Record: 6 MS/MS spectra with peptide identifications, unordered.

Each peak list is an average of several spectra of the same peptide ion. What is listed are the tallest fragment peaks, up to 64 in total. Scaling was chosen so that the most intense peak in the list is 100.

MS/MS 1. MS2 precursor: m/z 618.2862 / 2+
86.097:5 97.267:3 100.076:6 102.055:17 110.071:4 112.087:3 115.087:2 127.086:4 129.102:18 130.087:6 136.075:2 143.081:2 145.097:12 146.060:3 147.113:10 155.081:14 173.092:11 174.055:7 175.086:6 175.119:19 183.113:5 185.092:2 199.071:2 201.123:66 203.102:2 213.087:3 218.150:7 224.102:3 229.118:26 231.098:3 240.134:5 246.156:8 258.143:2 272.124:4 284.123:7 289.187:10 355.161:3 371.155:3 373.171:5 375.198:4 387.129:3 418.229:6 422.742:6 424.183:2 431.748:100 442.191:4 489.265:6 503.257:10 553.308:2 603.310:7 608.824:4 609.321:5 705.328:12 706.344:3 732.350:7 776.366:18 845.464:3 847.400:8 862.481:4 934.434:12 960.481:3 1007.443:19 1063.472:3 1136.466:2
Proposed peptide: ATESAAW(+15.99)QEAR
ID confidence: 99%
Other possibilities: none in contention
Chemical formula: C51H78N16O20
Monoisotopic mass: 1234.5578 Da
Ions assigned:
immonium E: 102.055
immonium R-NH3: 112.087
a2: 145.097
b2-H2O: 155.081
b2: 173.092
y1: 175.119
y2: 246.156
b3-H2O: 284.123
b4-H2O: 371.155
y3: 375.198
b5-H2O: 442.191
y4: 503.257
y5: 705.328
y6: 776.366
y7: 847.400
y8: 934.434
y9: 1063.472

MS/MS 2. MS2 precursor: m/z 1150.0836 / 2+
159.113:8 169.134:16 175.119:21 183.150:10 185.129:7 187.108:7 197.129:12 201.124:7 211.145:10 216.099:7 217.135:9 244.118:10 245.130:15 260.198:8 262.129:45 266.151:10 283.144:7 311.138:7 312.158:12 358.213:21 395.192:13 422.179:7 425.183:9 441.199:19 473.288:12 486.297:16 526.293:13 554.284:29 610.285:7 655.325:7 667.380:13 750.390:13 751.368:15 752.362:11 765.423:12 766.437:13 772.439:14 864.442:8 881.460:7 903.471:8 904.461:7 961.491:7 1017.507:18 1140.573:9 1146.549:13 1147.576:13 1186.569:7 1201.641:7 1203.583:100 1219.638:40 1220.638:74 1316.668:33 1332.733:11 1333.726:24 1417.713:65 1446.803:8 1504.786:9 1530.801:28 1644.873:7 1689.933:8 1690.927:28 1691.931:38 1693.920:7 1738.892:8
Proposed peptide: NTPVS(+27.99)ELITLGENMGLENLAR
ID confidence: 98%
Other possibilities: none in contention
Chemical formula: C97H163N27O35S
Monoisotopic mass: 2298.1526 Da
Ions assigned:
y1: 175.119
b2: 216.099
internal PVS(+27.99): 312.158
b4-NH3: 395.192
internal PVS(+27.99)E: 441.199
y4: 473.288
internal PVS(+27.99)EL: 554.284
b7-H2O: 751.368
b7-H2O iso1: 752.362
y7: 772.439
b8-H2O: 864.442
y8: 903.471
y8 iso1: 904.461
y9: 1017.507
y10: 1146.549
y11-NH3: 1186.569
y11: 1203.583
y12: 1316.668
y13: 1417.713
y14: 1530.801

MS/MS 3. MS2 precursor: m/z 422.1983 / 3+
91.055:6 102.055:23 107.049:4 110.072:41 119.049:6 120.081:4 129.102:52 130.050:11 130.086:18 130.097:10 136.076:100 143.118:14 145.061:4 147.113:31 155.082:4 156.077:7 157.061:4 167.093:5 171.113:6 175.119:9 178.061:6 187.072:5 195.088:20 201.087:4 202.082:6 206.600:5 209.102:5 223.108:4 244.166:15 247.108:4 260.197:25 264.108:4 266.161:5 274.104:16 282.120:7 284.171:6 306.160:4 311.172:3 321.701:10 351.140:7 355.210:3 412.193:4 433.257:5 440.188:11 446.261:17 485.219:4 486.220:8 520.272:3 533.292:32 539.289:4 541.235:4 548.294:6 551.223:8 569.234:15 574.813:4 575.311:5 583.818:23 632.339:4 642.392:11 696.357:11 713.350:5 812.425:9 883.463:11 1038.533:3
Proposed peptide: GHSSAQ(+0.98)YSGEIK
ID confidence: 99%
Other possibilities: none in contention
Chemical formula: C53H81N15O21
Monoisotopic mass: 1263.5731 Da
Ions assigned:
immonium E: 102.055
immonium H: 110.072
y1-H2O: 129.102
y1-NH3: 130.086
immonium Y: 136.076
internal SG: 145.061
y1: 147.113
a2: 167.093
internal GE: 187.072
b2: 195.088
internal AQ(+0.98): 201.087
y2: 260.197
b3-H2O: 264.108
internal SGE: 274.104
b3: 282.120
b4-H2O: 351.140
a5: 412.193
b5: 440.188
y4: 446.261
y5: 533.292
a6: 541.235
b6-H2O: 551.223
b6: 569.234
y6: 696.357

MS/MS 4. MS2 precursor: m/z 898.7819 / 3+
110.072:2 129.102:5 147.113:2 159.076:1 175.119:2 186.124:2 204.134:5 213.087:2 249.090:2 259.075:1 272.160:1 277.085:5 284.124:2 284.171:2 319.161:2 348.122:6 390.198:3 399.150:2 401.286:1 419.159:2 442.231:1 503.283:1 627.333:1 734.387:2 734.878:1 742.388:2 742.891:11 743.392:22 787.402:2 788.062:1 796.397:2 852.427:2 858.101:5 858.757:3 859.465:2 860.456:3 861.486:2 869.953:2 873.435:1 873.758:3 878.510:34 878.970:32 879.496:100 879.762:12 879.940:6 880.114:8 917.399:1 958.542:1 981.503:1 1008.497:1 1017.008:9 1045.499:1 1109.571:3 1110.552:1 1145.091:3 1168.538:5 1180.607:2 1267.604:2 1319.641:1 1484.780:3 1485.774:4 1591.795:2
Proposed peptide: M(+15.99)EAAGKPTNKPNLVC(+57.02)GPVQICWHK
ID confidence: 90%
Other possibilities: none in contention
Chemical formula: C117H188N34O33S3
Monoisotopic mass: 2693.3240 Da
Ions assigned:
immonium H: 110.072
y1-H2O: 129.102
y1: 147.113
b2-CH4SO: 213.087
a2: 249.090
b2-H2O: 259.075
b2: 277.085
b3-CH4SO: 284.124
y2: 284.171
b3: 348.122
b4: 419.159
b14(2+): 734.387
b14(2+) iso1: 734.878
b9-CH4SO: 852.427

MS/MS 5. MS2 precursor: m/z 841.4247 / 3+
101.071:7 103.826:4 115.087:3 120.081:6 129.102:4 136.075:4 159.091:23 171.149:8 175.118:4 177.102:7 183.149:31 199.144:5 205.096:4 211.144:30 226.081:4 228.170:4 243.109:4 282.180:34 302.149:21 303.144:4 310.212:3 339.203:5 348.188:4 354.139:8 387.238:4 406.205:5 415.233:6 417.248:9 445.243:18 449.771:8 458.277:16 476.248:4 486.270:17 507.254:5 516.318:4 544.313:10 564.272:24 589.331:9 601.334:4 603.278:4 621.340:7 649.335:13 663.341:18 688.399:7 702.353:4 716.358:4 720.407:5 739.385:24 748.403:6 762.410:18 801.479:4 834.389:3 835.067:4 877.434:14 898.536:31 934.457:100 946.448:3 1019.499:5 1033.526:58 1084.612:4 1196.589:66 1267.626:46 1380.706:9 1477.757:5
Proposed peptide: VVGSMEVYEQQTSWPLVLQNSK
ID confidence: 90%
Other possibilities: none in contention
Chemical formula: C112H176N28O36S
Monoisotopic mass: 2521.2523 Da
Ions assigned:
immonium Q: 101.071
y1-H2O: 129.102
immonium Y: 136.075
immonium W: 159.091
a2: 171.149
b2: 199.144
a3: 228.170
y3: 348.188
y8(2+): 449.771
y4: 476.248
y5: 589.331
b6: 603.278
y6: 688.399
b7: 702.353
y7: 801.479
y8: 898.536
y9: 1084.612

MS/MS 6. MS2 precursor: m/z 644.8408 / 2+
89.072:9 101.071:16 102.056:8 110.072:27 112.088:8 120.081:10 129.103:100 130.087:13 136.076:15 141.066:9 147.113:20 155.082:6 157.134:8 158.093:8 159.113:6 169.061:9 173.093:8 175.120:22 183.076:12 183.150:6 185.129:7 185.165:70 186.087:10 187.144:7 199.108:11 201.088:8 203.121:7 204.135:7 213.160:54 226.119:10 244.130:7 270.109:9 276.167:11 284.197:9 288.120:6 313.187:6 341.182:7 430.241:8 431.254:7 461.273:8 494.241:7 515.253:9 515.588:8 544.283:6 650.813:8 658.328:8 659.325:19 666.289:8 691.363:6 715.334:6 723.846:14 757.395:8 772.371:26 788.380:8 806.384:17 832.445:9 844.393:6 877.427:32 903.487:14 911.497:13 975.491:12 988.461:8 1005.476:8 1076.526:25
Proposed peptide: VLAQAS(+27.99)TENTVK
ID confidence: 95%
Other possibilities: none in contention
Chemical formula: C54H93N15O21
Monoisotopic mass: 1287.6670 Da
Ions assigned:
immonium Q: 101.071
immonium E: 102.056
y1-H2O: 129.103
y1-NH3: 130.087
y1: 147.113
a2: 185.165
b2: 213.160
internal AS(+27.99)T-H2O: 270.109
b3: 284.197
internal AS(+27.99)T: 288.120
internal LAQ: 313.187
y4: 461.273
y9-H2O(2+): 494.241
y6: 691.363
y7-H2O: 788.380
y7: 806.384
y8: 877.427
y9-NH3: 988.461
y10: 1076.526

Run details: The analysed material came from Escherichia coli. The technique used to fragment the peptides was HCD.